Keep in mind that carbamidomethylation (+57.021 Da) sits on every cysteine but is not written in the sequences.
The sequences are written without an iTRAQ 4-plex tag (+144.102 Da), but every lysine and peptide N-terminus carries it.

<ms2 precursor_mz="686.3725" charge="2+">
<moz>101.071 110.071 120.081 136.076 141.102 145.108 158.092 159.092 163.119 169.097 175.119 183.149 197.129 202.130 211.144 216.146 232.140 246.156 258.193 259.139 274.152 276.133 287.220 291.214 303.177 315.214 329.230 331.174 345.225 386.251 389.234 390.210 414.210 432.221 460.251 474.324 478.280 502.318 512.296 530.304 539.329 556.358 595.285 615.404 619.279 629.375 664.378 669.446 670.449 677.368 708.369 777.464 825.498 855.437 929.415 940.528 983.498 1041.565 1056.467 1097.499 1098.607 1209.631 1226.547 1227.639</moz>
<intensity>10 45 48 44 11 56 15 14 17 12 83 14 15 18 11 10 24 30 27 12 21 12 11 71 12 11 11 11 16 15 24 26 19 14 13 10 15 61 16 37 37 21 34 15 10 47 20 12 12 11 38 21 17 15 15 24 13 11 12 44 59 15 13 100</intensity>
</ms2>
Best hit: EGTYLFQLTR (prob. 0.99)
Modifications: only the fixed ones
Calculated mass: 1370.7316 Da
Error: -0.8 ppm
Intensity explained: 38%
Cleavages seen: 8 of 9
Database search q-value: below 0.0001
Protein: Kunitz-type protease inhibitor 1 (Spint1, Q9R097)
Position in protein: 209-218
Taxon: Mus musculus
Neutral mass: 1370.730 Da
Fragment matches: 101.071 immonium Q; 120.081 immonium F; 136.076 immonium Y; 145.108 cleaved tag; 158.092 y1-NH3; 175.119 y1; 246.156 a1; 259.139 y2-NH3; 274.152 b1; 303.177 a2; 331.174 b2; 389.234 y6^2+; 414.210 b3-H2O; 432.221 b3; 595.285 b4; 664.378 y5; 677.368 p-H2O^2+; 708.369 b5; 777.464 y6; 855.437 b6; 940.528 y7; 983.498 b7; 1041.565 y8

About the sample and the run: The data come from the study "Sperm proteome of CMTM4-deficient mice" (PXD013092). Sample species: Mus musculus. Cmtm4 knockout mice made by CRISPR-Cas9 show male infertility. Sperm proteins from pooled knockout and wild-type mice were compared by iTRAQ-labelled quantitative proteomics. Recorded for this sample: material: sperm; itraq mix: Cmtm4 knockout and wild type. Proteolytic enzyme: trypsin. Data were collected on Q Exactive.